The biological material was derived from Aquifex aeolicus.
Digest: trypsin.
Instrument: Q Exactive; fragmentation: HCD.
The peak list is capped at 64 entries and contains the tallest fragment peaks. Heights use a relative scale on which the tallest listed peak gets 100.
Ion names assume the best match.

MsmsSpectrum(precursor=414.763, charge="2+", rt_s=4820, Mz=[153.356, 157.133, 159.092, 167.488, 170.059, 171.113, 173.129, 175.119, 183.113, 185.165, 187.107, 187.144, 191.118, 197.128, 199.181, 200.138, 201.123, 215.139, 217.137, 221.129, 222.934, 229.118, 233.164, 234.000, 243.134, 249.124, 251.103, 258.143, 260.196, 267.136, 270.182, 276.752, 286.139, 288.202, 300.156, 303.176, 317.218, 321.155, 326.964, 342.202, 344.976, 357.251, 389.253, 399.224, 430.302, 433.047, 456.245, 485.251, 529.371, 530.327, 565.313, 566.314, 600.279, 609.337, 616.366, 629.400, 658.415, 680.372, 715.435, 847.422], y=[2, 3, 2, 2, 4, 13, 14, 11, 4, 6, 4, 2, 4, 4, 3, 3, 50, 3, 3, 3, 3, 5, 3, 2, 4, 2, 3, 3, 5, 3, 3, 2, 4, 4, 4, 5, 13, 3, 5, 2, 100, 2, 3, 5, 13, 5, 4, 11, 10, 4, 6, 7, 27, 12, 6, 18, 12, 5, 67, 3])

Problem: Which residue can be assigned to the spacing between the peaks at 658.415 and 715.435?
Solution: A difference of 57.020 is observed; it matches glycine (G), residue mass 57.021.

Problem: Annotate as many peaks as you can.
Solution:
171.11 b2+
260.20 y2+
270.18 int. VLG
286.14 int. GEV
300.16 b3+
317.22 y3+
342.20 int. EVL
399.22 b4+
430.30 y4+
529.37 y5+
658.42 y6+
715.44 y7+

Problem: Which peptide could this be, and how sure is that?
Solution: LGEVLGLK
Est. probability: 0.99

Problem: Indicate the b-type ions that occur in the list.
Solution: b2, b3 and b4.